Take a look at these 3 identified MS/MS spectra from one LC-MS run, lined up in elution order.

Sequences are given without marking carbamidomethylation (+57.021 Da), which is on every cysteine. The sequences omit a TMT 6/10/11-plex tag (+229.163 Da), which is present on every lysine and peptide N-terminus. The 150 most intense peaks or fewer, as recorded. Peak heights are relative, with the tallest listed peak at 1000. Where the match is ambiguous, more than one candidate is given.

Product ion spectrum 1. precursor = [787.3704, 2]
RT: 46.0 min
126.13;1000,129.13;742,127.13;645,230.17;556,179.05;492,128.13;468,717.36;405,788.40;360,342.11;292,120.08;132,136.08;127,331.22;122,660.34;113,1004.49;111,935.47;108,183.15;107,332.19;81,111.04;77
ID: TAEEGAFSPIYC
Estimated confidence: firm
Explained intensity: 89%; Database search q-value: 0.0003; Species: Danio rerio; Cleavage: one end was not made by the enzyme
Assignments: 120.08 -> imm F, 126.13 -> tag reporter, 127.13 -> tag reporter, 128.13 -> tag reporter, 129.13 -> tag reporter, 136.08 -> imm Y, 179.05 -> y1, 230.17 -> intact tag, 331.22 -> b1, 342.11 -> y2, 660.34 -> b4, 717.36 -> b5, 935.47 -> b7, 1004.49 -> b8-H2O

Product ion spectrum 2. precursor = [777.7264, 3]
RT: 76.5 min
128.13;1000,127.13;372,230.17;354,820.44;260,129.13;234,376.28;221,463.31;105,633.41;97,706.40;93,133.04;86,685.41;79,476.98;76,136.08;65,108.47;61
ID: IFSENICGMSEEAGLSK as its M+1 isotope
Estimated confidence: good
Explained intensity: 91%; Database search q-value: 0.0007; Species: Danio rerio
Assignments: 127.13 -> tag reporter, 128.13 -> tag reporter, 129.13 -> tag reporter, 133.04 -> imm C(cam), 230.17 -> intact tag, 376.28 -> y1, 463.31 -> y2, 633.41 -> y4, 706.40 -> b4, 820.44 -> b5

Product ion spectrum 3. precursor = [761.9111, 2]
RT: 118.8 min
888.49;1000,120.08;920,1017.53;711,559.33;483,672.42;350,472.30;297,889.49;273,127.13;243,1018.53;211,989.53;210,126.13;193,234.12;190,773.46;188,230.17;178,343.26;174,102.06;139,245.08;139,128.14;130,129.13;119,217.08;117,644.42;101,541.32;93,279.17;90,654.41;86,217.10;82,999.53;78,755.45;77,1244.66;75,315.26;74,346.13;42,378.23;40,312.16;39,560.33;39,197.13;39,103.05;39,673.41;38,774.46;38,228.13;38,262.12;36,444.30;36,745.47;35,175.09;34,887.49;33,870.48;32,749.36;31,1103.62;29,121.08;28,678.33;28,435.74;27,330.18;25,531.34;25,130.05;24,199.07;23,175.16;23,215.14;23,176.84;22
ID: LESLTDEINFL
Estimated confidence: firm
Explained intensity: 94%; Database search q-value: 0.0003; Species: Danio rerio; Cleavage: one end was not made by the enzyme
Assignments: 102.06 -> imm E, 120.08 -> imm F, 121.08 -> imm F+i, 126.13 -> tag reporter, 127.13 -> tag reporter, 128.14 -> tag reporter, 129.13 -> tag reporter, 197.13 -> internal-LT-H2O, 199.07 -> internal-ES-H2O, 215.14 -> internal-LT, 217.08 -> internal-ES, 228.13 -> internal-IN, 230.17 -> intact tag, 234.12 -> internal-NF-CO, 245.08 -> internal-DE, 262.12 -> internal-NF, 279.17 -> y2, 315.26 -> a1, 343.26 -> b1, 346.13 -> internal-TDE, 444.30 -> a2, 472.30 -> b2, 531.34 -> a3, 541.32 -> b3-H2O, 559.33 -> b3, 560.33 -> b3+i, 644.42 -> a4, 654.41 -> b4-H2O, 672.42 -> b4, 673.41 -> b4+i, 745.47 -> a5, 755.45 -> b5-H2O, 773.46 -> b5, 774.46 -> b5+i, 870.48 -> b6-H2O, 888.49 -> b6, 889.49 -> b6+i, 989.53 -> a7, 999.53 -> b7-H2O, 1017.53 -> b7, 1018.53 -> b7+i, 1244.66 -> b9

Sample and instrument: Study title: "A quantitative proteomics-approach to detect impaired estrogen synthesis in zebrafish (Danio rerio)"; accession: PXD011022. Sample organism: Danio rerio. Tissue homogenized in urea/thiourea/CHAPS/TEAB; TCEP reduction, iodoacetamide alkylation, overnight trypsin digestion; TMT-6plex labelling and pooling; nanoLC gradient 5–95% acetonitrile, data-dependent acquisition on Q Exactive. Sample conditions: material: liver; time: 21 days exposure. Enzyme used for proteolysis: trypsin. Spectra from Q Exactive.